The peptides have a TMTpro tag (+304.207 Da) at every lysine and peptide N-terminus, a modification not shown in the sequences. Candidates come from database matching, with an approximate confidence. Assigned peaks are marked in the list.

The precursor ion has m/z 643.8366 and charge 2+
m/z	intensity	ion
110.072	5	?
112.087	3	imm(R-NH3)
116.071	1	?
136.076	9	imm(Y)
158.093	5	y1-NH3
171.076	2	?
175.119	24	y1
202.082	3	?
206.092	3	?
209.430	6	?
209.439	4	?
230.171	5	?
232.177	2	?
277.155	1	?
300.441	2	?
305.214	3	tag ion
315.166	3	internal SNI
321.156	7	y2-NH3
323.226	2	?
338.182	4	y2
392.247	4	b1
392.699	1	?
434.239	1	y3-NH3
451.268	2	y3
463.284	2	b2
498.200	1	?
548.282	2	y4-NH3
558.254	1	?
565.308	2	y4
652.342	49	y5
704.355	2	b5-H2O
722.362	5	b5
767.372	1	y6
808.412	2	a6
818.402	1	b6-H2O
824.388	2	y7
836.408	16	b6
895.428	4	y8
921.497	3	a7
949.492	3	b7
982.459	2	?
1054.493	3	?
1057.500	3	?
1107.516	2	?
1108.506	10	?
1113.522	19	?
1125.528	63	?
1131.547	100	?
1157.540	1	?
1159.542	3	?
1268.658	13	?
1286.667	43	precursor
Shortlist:
* SAGDSNIYR, probability 99%
Mods: only the fixed ones
Chemical formula: C48[13C]7H88N14[15N]2O19
Monoisotopic mass: 1285.6587 Da
Error: -0.1 ppm
Taxon: Homo sapiens
Residues whose order the peaks leave open: none

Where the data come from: Taxonomy: Homo sapiens. Protein digestion was performed with trypsin. Mass spectrometer: Q Exactive HF-X. These are deconvoluted peaks, so an ion of higher charge, the precursor included, can appear at its 1+ m/z.